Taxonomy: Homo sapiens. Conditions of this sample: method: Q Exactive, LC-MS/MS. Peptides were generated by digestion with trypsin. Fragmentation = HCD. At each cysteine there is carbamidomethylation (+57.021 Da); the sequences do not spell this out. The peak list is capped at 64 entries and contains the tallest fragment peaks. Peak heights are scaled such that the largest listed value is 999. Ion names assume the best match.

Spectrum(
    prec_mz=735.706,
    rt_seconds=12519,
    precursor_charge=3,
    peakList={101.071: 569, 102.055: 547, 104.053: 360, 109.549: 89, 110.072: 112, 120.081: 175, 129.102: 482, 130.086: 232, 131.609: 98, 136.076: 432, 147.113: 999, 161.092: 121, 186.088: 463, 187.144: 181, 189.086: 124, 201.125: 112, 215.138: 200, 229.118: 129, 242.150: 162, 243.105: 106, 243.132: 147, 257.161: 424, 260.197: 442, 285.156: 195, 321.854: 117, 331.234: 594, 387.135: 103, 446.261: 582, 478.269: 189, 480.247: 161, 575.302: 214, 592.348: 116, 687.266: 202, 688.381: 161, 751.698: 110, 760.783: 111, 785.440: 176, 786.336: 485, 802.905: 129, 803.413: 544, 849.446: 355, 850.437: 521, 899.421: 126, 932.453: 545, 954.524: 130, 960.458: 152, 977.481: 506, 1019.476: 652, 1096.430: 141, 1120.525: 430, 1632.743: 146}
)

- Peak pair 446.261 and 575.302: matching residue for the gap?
  The separation is 129.041, consistent with glutamate (E) at residue mass 129.043.

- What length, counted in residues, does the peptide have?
  Number of residues: 21.

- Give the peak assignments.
  147.113 -> y1 | 260.197 -> y2 | 331.234 -> y3 | 446.261 -> y4 | 575.302 -> y5 | 688.381 -> y6 | 803.413 -> y7 | 932.453 -> y8 | 1019.476 -> y9 | 1120.525 -> y10 | 186.088 -> b3 | 285.156 -> b4 | 954.524 -> b10 | 129.102 -> y1-H2O | 130.086 -> y1-NH3 | 101.071 -> a2 | 257.161 -> a4 | 161.092 -> int TS-CO | 187.144 -> int TL-CO | 189.086 -> int TS | 201.125 -> int VT | 215.138 -> int TL | 229.118 -> int DL | 243.132 -> int LE | 102.055 -> imm E | 104.053 -> imm M

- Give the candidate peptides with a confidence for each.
  GAGVTLNVLEMTSEDLEN(+0.98)ALK
Reliability: near certain

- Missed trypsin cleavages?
  None present.

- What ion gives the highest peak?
  m/z 147.113 is assigned as y1, that is, the last residue (K), charge 1+.